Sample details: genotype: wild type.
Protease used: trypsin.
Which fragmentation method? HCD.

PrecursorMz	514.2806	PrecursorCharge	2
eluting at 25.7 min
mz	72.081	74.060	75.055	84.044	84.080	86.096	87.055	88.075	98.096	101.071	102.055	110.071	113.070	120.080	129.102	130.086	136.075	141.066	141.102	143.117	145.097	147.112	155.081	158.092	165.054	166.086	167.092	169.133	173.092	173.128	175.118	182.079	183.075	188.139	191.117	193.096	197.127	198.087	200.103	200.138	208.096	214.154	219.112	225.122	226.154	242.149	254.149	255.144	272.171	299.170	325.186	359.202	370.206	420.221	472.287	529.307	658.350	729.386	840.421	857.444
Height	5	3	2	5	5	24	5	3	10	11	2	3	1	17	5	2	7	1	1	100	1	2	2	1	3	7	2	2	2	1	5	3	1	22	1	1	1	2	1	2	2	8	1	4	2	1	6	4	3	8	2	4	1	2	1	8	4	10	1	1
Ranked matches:
1) (+57.02)-LQAEGLSPR: 0.90
Modified residues: carbamidomethylation on the N-terminus; Chemical formula: C43H74N14O15; Error: +0.8 ppm; Share of listed intensity explained: 57%; Bond coverage: 8 of 8; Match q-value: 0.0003; Observed mass: 1026.547 Da; Order not fixed by the main ion series: none
Annotated peaks: 84.044 -> imm. E-H2O, 86.096 -> imm. L/I, 101.071 -> imm. Q, 102.055 -> imm. E, 143.117 -> a1, 158.092 -> y1-NH3, 175.118 -> y1, 200.103 -> internal QA, 255.144 -> y2-NH3, 272.171 -> y2, 299.170 -> b2, 359.202 -> y3, 370.206 -> b3, 420.221 -> y8-H2O++, 472.287 -> y4, 529.307 -> y5, 658.350 -> y6, 729.386 -> y7, 840.421 -> y8-NH3, 857.444 -> y8